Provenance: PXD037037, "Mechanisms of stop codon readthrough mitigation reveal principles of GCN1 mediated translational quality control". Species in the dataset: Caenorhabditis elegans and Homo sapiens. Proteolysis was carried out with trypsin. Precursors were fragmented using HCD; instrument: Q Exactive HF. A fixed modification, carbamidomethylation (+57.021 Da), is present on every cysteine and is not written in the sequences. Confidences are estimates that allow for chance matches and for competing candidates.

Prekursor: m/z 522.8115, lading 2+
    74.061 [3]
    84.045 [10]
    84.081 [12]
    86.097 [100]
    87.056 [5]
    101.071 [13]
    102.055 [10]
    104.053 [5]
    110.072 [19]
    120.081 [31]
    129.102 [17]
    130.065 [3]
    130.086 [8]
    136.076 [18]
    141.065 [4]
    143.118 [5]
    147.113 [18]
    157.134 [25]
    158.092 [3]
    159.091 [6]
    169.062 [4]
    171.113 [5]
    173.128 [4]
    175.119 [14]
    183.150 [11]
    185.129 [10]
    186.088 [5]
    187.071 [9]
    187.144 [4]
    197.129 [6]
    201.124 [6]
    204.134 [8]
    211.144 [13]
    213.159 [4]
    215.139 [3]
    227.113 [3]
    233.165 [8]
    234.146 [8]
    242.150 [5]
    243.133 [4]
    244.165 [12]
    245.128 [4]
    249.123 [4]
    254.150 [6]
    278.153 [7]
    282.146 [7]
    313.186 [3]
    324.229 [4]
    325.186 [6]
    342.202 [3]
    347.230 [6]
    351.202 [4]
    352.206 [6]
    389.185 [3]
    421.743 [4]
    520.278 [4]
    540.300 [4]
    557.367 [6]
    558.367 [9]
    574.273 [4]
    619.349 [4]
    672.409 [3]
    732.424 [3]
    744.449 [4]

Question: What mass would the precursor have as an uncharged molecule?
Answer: It is 1043.608 Da, since (m/z − 1.00728) × 2 gives that value.

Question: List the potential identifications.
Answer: ALQLVLEMK
Estimated probability: 99%

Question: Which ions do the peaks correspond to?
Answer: 147.113 (y1) | 278.153 (y2) | 520.278 (y4) | 619.349 (y5) | 732.424 (y6) | 185.129 (b2) | 313.186 (b3) | 129.102 (y1-H2O) | 130.086 (y1-NH3) | 389.185 (y3-H2O) | 421.743 (y7-H2O^2) | 157.134 (a2) | 342.202 (internal VLE) | 84.045 (Imm-E-H2O) | 84.081 (Imm-K-NH3) | 86.097 (Imm-L/I) | 101.071 (Imm-Q) | 102.055 (Imm-E) | 104.053 (Imm-M)

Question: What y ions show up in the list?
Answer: y1, y2, y4, y5 and y6.

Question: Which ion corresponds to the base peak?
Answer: It is Imm-L/I at m/z 86.097: the immonium ion of leucine or isoleucine.

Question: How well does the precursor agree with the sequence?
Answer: The theoretical value, m/z 522.8097, yields a relative error of +3.4 ppm.